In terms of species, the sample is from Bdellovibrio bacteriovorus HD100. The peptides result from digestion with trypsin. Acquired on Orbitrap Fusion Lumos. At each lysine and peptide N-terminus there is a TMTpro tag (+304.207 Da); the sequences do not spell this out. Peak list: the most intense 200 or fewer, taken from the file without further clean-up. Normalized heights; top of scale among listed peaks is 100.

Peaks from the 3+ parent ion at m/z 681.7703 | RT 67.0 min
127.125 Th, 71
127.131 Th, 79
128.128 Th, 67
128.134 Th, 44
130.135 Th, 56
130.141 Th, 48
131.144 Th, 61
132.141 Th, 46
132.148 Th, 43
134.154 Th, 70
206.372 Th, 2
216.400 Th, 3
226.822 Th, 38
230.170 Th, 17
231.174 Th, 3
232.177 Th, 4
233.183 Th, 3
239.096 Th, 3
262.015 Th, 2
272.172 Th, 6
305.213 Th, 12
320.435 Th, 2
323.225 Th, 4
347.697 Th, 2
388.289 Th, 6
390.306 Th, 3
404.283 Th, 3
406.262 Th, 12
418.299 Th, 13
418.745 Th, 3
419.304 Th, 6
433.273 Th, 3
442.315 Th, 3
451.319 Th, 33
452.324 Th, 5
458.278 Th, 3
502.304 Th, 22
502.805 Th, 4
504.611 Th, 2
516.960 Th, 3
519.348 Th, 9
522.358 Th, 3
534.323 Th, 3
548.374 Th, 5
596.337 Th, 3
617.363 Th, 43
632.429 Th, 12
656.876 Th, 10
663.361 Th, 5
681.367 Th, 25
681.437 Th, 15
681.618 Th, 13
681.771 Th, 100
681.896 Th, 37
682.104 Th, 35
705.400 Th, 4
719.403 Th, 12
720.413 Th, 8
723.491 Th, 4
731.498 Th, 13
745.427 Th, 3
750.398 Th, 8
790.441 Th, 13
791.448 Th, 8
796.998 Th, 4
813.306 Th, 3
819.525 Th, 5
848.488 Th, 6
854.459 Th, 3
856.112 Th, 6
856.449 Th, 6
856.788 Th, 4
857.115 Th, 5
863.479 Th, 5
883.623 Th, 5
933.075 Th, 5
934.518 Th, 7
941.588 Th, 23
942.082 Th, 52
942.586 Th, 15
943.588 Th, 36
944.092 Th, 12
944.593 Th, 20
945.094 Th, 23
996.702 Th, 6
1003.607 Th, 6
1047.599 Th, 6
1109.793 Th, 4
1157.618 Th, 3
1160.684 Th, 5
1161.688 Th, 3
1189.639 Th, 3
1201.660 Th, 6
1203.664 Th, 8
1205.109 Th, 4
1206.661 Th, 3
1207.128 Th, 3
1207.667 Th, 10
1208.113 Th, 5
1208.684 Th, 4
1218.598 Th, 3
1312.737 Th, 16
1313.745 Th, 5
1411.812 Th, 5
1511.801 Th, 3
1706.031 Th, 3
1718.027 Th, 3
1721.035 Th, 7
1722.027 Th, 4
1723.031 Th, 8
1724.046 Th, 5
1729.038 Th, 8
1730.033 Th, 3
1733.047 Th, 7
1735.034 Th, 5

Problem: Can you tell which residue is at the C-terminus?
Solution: That is lysine (K).

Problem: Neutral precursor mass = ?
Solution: Using (m/z − 1.00728) × 3, the mass is 2042.289 Da.

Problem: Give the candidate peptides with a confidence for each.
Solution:
1. TQESLALLKK - 0.99

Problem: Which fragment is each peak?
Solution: precursor^3 (681.771) | reporter ion (127.131) | reporter ion (127.125) | reporter ion (134.154) | reporter ion (128.128) | reporter ion (131.144) | reporter ion (130.135) | reporter ion (130.141) | reporter ion (132.141) | reporter ion (128.134) | reporter ion (132.148) | precursor^3 M+1 (682.104) | y(1) (451.319) | whole tag (305.213) | b(1) (406.262) | b(4) (750.398) | b(6) (934.518) | b(7) (1047.599) | y(3) (996.702) | b(5) (863.479) | y(1) M+1 (452.324) | b(3) (663.361) | b(8) (1160.684) | y(2) (883.623) | y(9)^2 (819.525) | y(4) (1109.793) | b(9)^2 (796.998) | b(2) (534.323) | b(8) M+1 (1161.688) | y(2)^2 (442.315)
Probably co-isolated: TLIVPPDAPMRPK [z=3] - b(2) (519.348) | y(2) (548.374) | b(3) (632.429) | b(4) (731.498) | y(6) (1003.607) | y(9) (1312.737) | y(10) (1411.812)